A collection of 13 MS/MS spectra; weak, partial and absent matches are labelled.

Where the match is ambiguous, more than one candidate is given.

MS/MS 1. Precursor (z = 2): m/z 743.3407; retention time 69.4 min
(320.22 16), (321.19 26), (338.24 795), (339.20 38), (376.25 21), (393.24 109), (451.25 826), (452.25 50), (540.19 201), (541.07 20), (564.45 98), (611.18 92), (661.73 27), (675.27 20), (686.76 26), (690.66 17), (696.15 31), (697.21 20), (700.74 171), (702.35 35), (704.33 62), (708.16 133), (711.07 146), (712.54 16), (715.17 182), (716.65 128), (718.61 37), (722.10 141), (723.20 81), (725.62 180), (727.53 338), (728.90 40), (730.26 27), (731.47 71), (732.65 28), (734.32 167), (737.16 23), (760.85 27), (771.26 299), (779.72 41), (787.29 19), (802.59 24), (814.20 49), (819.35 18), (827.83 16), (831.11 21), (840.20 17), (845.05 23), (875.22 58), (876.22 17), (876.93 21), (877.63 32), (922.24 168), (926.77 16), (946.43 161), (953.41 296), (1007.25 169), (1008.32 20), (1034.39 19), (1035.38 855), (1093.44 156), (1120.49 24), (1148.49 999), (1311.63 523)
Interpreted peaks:
338.24  y2
451.25  y3
564.45  y4
715.17  y5
875.22  y6
946.43  y7
1093.44  y8
393.24  b1
540.19  b2
611.18  b3
771.26  b4
922.24  b5
1035.38  b6
1148.49  b7
1311.63  b8
321.19  y2-17
1120.49  a7
734.32  prec-18^2
452.25  y3 isotope
541.07  b2 isotope
876.22  y6 isotope
Best candidate: [TMT6plex]-YM[Oxidation]AC[Carbamidomethyl]C[Trioxidation]LLYR 0.90

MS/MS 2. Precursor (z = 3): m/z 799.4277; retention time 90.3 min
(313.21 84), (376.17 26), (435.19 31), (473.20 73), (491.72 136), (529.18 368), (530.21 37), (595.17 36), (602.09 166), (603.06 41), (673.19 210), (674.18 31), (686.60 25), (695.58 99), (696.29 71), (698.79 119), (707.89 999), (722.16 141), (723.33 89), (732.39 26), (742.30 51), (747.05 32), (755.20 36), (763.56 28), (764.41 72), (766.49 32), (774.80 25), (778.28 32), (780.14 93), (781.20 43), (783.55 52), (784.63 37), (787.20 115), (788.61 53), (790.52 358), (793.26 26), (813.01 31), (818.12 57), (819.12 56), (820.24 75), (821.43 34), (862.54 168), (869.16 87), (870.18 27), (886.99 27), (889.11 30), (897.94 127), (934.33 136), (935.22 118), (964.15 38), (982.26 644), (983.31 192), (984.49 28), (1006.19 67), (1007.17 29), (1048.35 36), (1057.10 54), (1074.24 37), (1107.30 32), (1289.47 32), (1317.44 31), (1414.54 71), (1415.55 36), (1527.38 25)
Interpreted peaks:
376.17  y1
473.20  y2
602.09  y3
673.19  y4
820.24  y5
1006.19  y7
1107.30  y8
1317.44  y10
1414.54  y11
707.89  y11^2
764.41  y12^2
934.33  y15^2
529.18  b3
755.20  b5
869.16  b6
982.26  b7
491.72  b7^2
1289.47  b10
695.58  b11^2
862.54  b14^2
897.94  b15^2
698.79  y11-18^2
722.16  b12-18^2
780.14  b13-18^2 or b13-17^2
530.21  b3 isotope
603.06  y3 isotope
674.18  y4 isotope
870.18  b6 isotope
983.31  b7 isotope
1007.17  y7 isotope
1415.55  y11 isotope
Best candidate: [TMT6plex]-DAIPENLPPLTADFAED[Dehydrated]K[TMT6plex] 0.85; alternatively [TMT6plex]-DAIPENLPPLTADFAE[Dehydrated]DK[TMT6plex] 0.05
The site of the modification is ambiguous.

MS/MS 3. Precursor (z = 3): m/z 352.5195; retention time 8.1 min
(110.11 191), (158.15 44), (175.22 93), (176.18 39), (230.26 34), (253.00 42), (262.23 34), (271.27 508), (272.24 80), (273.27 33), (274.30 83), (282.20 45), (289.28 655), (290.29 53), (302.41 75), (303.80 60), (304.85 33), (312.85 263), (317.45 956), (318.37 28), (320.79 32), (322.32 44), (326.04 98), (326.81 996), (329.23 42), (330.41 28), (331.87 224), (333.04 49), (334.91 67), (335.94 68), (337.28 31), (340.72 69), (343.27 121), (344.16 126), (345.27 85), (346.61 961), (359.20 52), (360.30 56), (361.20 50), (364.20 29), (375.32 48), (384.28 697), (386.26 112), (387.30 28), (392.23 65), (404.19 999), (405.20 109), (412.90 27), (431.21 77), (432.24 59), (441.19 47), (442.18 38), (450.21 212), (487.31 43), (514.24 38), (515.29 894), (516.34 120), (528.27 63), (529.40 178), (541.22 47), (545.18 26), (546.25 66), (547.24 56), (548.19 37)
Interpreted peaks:
175.22  y1
289.28  y3
404.19  y4
541.22  y5
271.27  y5^2
364.20  y7^2
329.23  b1
386.26  b2
515.29  b3
326.81  b4^2
384.28  b5^2
487.31  a3
346.61  prec-18^3
110.11  imm. H
387.30  b2 isotope
405.20  y4 isotope
516.34  b3 isotope
Best candidate: [TMT6plex]-VGEHN[Deamidated]GGR 0.99

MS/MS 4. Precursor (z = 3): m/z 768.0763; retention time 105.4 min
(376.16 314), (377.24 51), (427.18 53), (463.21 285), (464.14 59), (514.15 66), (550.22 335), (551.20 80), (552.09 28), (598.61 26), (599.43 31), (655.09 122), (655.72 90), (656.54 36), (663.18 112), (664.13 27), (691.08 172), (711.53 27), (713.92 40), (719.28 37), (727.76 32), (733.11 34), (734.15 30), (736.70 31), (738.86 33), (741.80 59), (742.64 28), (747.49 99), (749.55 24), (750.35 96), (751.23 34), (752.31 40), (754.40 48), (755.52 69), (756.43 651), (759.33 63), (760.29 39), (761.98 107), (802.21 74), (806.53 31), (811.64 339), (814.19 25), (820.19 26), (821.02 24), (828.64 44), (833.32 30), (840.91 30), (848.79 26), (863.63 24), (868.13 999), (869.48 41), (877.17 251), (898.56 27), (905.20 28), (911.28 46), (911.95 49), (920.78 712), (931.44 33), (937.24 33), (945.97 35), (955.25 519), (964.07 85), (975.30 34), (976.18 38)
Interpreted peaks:
376.16  y1
463.21  y2
550.22  y3
663.18  y4
655.09  b8^2
691.08  b9^2
877.17  b13^2
920.78  b14^2
964.07  b15^2
747.49  y5-17
811.64  b12-18^2
868.13  b13-18^2
761.98  prec-18^3
464.14  y2 isotope
551.20  y3 isotope
664.13  y4 isotope
Best candidate: [TMT6plex]-FW[Dioxidation]QDLMNIAGTTLSSK[TMT6plex] 0.35; alternatively [TMT6plex]-FWQDLM[Dioxidation]NIAGTTLSSK[TMT6plex] 0.05
The site of the modification is ambiguous.

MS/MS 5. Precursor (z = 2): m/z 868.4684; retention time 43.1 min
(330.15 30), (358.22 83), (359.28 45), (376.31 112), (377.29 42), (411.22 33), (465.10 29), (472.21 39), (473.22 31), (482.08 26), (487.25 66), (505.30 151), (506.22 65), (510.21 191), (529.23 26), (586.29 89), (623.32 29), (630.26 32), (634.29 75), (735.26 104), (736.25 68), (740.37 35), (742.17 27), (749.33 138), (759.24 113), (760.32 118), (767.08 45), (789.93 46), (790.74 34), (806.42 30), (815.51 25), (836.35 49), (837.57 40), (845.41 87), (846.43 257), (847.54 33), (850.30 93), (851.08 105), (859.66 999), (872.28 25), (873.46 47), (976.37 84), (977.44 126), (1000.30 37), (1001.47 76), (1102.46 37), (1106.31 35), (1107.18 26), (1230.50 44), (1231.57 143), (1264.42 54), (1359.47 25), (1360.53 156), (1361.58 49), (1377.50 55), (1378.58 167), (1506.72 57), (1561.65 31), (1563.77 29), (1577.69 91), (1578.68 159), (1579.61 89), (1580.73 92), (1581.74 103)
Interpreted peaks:
376.31  y1
505.30  y2
634.29  y3
735.26  y4
976.37  y6
1377.50  y10
358.22  b1
472.21  b2
529.23  b3
630.26  b4
759.24  b5
872.28  b6
1000.30  b7
1230.50  b9
487.25  y2-18
845.41  y5-18
846.43  y5-17
1360.53  y10-17
742.17  b5-17
330.15  a1
506.22  y2 isotope
847.54  y5-17 isotope
1361.58  y10-17 isotope
Best candidate: [TMT6plex]-QNGTELQTEEK[TMT6plex] with an M+1 precursor 0.98

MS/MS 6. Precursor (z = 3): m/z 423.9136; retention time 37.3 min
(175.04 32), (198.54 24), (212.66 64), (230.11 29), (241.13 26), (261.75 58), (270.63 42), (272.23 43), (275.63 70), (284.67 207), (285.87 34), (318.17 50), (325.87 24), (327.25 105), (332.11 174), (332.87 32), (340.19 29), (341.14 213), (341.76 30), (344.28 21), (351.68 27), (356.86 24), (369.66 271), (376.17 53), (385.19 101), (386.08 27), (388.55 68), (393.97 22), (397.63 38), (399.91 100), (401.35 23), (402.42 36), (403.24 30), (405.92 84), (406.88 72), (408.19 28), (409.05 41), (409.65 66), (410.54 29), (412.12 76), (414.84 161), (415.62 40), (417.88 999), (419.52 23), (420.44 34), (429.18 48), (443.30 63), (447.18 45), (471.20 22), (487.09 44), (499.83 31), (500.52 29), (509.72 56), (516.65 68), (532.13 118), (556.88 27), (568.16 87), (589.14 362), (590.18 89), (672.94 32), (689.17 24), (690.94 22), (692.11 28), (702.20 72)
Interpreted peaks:
175.04  y1
385.19  y3
532.13  y4
589.14  y5
702.20  y6
568.16  b3
284.67  b3^2
341.14  b4^2
369.66  b5^2
332.11  b4-18^2
417.88  prec-18^3
590.18  y5 isotope
Best candidate: [TMT6plex]-H[Carbamidomethyl]GSLGFLPR 0.90

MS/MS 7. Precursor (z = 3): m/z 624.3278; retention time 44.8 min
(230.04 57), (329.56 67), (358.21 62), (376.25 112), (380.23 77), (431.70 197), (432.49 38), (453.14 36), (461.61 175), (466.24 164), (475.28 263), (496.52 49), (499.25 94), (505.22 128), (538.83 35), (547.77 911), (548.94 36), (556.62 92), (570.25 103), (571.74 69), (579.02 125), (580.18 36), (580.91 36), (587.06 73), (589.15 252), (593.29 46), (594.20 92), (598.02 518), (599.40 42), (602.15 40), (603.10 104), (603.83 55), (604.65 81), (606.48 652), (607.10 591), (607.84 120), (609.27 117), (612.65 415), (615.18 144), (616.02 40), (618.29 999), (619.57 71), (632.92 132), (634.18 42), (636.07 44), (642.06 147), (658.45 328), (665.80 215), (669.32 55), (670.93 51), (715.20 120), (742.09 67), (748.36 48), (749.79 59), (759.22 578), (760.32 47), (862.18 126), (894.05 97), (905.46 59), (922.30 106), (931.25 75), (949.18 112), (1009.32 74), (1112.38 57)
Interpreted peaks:
376.25  y1
759.22  y5
380.23  y5^2
922.30  y6
461.61  y6^2
1009.32  y7
505.22  y7^2
579.02  y8^2
607.10  y9^2
587.06  b4
658.45  b5
715.20  b6
862.18  b7
431.70  b7^2
949.18  b8
475.28  b8^2
1112.38  b9
556.62  b9^2
598.02  b10^2
748.36  b13^2
466.24  b8-18^2
547.77  b9-18^2
589.15  b10-18^2
618.29  prec-18^3
760.32  y5 isotope
Best candidate: [TMT6plex]-TGQAAGFSYT[Dehydrated]DANK[TMT6plex] 0.65; alternatively [TMT6plex]-TGQAAGFSYTD[Dehydrated]ANK[TMT6plex] 0.25
The site of the modification is ambiguous.

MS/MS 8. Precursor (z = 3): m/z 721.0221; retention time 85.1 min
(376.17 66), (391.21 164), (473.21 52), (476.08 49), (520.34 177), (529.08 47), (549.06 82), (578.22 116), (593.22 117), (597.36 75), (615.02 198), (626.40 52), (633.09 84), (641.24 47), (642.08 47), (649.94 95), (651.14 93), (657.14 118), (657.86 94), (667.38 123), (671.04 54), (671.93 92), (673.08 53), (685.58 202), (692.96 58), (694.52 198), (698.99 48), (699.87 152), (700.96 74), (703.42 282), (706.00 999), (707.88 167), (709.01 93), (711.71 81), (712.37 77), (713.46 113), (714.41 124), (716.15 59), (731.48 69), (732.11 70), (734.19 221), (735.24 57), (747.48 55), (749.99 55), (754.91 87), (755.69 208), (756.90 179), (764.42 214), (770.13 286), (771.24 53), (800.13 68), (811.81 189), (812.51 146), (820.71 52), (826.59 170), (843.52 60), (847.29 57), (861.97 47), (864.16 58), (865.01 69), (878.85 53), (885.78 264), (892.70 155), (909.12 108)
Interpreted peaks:
391.21  y3
520.34  y4
734.19  y6
626.40  y10^2
892.70  y15^2
593.22  b8^2
764.42  b11^2
885.78  b13^2
735.24  y6 isotope
Best candidate: [TMT6plex]-FVC[Carbamidomethyl]DSAFEQITLESER with an M+1 precursor 0.90

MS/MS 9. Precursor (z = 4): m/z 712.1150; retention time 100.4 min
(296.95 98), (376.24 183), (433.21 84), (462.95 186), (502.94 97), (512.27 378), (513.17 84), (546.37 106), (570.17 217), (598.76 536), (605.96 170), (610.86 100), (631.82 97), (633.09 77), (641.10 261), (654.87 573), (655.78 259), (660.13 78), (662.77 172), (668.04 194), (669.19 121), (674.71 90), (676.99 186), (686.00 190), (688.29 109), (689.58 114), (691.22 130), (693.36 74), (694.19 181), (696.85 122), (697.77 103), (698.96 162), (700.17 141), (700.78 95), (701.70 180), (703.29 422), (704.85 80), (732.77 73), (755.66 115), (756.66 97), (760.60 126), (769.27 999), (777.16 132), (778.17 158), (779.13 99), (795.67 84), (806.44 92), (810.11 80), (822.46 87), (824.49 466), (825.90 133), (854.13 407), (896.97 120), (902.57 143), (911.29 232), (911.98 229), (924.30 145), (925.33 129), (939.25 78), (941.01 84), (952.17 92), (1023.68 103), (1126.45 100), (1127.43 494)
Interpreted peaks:
376.24  y1
660.13  y3
902.57  y5
668.04  y9^2
769.27  y11^2
825.90  y12^2
854.13  y13^2
1023.68  b7
654.87  b10^2
703.29  b11-18^2
Best candidate: [TMT6plex]-LASEFFVDGLDSDESTLEHFK[TMT6plex] with an M+1 precursor 0.99

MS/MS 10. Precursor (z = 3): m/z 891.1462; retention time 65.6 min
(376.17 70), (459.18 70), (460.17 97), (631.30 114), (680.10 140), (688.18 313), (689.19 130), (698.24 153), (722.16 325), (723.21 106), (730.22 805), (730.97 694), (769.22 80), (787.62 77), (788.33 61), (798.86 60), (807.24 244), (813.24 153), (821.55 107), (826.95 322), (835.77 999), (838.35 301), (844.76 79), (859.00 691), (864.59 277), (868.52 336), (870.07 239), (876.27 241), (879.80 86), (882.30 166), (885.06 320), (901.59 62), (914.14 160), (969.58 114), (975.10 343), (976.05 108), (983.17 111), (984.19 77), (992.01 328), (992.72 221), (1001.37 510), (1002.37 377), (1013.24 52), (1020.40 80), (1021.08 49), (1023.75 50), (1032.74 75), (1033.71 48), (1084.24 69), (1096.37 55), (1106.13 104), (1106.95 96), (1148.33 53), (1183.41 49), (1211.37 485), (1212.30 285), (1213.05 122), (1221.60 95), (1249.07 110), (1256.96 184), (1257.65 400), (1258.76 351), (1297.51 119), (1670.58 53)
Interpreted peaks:
376.17  y1
631.30  y4
688.18  y5
1001.37  y8
680.10  y9^2
730.22  y10^2
787.62  y11^2
844.76  y12^2
901.59  y13^2
975.10  y14^2
1032.74  y15^2
1106.13  y16^2
722.16  b4
1096.37  b7
1211.37  b8
835.77  b10^2
992.01  b13^2
1020.40  b14^2
1148.33  b17^2
459.18  y2-18
1183.41  a8
460.17  b2 or y2-17
983.17  b6 or b13-18^2
885.06  prec-18^3
689.19  y5 isotope
723.21  b4 isotope
1002.37  y8 isotope
1212.30  b8 isotope
Best candidate: [TMT6plex]-TEFDFNIDTK[TMT6plex]PSEGPGTK[TMT6plex] with an M+1 precursor 0.99

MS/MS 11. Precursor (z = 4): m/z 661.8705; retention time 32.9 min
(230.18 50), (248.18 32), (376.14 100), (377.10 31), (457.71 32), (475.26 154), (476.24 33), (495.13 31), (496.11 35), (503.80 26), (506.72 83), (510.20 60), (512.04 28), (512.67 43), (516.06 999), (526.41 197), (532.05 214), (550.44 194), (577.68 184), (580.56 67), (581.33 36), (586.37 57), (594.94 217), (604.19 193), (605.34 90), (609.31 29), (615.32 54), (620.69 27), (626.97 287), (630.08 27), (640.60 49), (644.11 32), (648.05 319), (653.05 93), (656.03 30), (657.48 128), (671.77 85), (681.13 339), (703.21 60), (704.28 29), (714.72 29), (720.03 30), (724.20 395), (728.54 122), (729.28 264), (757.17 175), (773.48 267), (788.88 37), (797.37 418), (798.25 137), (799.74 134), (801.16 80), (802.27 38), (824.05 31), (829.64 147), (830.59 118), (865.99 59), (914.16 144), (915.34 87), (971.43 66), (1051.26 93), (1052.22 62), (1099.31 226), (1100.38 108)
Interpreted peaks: none made
Best candidate: unknown

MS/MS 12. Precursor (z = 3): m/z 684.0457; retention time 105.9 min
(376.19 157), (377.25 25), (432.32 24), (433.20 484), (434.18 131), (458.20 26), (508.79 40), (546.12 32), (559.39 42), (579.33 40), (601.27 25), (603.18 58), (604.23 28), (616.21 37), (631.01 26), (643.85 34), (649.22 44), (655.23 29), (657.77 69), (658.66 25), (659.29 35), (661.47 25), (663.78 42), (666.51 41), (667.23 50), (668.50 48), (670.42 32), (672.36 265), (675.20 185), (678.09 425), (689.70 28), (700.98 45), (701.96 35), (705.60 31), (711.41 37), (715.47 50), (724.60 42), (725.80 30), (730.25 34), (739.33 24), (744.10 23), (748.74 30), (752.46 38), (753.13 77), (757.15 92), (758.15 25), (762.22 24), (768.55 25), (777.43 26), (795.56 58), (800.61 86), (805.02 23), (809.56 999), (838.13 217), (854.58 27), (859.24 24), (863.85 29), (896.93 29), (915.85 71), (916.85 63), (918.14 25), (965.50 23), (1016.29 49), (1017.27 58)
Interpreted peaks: none made
Best candidate: unassigned

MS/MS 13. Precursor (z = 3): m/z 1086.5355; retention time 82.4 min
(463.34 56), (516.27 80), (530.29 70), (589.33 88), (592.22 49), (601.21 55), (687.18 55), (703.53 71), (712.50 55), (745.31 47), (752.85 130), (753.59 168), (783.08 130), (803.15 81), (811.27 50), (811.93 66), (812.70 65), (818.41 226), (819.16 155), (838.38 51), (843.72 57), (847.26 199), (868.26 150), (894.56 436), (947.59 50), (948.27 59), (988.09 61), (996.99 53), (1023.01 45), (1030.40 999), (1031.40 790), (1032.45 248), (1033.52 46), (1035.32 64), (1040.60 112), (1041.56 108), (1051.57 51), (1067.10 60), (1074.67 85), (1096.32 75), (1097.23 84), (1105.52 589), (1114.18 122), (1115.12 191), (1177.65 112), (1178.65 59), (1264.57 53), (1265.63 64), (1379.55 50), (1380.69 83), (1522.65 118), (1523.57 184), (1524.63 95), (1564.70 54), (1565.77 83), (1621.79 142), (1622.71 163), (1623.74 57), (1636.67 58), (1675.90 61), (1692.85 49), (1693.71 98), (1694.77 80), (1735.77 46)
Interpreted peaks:
463.34  y2
592.22  y3
818.41  y5
1030.40  y7
1177.65  y8
589.33  y8^2
1264.57  y9
1379.55  y10
1564.70  y12
783.08  y12^2
868.26  y14^2
530.29  b4
601.21  b5
745.31  b7
947.59  b9
712.50  b14^2
1522.65  b15
1621.79  b16
1692.85  b17
847.26  b17^2
996.99  b20^2
1040.60  b21^2
1114.18  b22^2
752.85  b15-18^2
988.09  b20-18^2
1105.52  b22-18^2
1031.40  y7 isotope
1178.65  y8 isotope
1622.71  b16 isotope
Best candidate: [TMT6plex]-ASAAASGTTSSSNTVVAGQDSFPDPEESK[TMT6plex] with an M+1 precursor 0.99

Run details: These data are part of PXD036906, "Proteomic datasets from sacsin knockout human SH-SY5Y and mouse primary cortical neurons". The sample material stems from Mus musculus. The proteins underwent trypsin digestion. The technique used to fragment the peptides was CID. MS2 resolution: low (0.5 m/z tolerance).